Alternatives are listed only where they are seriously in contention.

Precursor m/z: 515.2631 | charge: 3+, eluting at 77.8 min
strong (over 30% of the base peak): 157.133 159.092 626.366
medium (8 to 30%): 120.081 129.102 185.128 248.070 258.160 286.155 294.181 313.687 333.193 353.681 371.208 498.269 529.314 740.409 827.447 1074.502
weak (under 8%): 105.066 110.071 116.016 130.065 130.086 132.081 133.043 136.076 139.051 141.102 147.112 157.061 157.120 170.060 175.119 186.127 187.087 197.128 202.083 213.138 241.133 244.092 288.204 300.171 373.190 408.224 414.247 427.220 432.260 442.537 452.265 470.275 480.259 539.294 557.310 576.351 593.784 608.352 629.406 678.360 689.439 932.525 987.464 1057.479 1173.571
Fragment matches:
ion	m/z
y1-H2O	129.102
y1-NH3	130.086
immonium C(cam)	133.043
y1	147.112
a2	157.133
immonium W	159.092
b2	185.128
int. PV	197.128
int. SN	202.083
int. SC[Carbamidomethyl]	248.070
int. WV-CO	258.160
int. WV	286.155
int. PPV	294.181
int. LW	300.171
y5(2+)	313.687
y2	333.193
b3	371.208
int. WVS	373.190
int. NPPV	408.224
y3-H2O	414.247
y3	432.260
b4-H2O	452.265
b4	470.275
int. PPVW	480.259
y4	529.314
b5-H2O	539.294
b5	557.310
y5	626.366
y6	740.409
y7	827.447
y8	987.464
y9-NH3	1057.479
y9	1074.502
y10	1173.571
Rank 1: ALWVSC[Carbamidomethyl]SNPPVWK (confidence 0.99)
Formula: C72H106N18O18S
Precursor mass error: +1.4 ppm
Source protein: Uncharacterized protein (TGME49_268830, S8F0X4)
Location: 141-153
Species: Toxoplasma gondii
Observed mass: 1542.767 Da
Residues the ladder does not order: A1-L2

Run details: Sampled organism(s): Toxoplasma gondii ME49. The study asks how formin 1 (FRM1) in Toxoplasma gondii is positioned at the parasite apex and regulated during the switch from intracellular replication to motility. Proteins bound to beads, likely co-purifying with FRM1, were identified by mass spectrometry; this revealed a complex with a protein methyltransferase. Sample details: strain: ME49; extract: in-gel tryptic digest. The proteins were cleaved with trypsin. The mass spectrometer was Orbitrap Eclipse.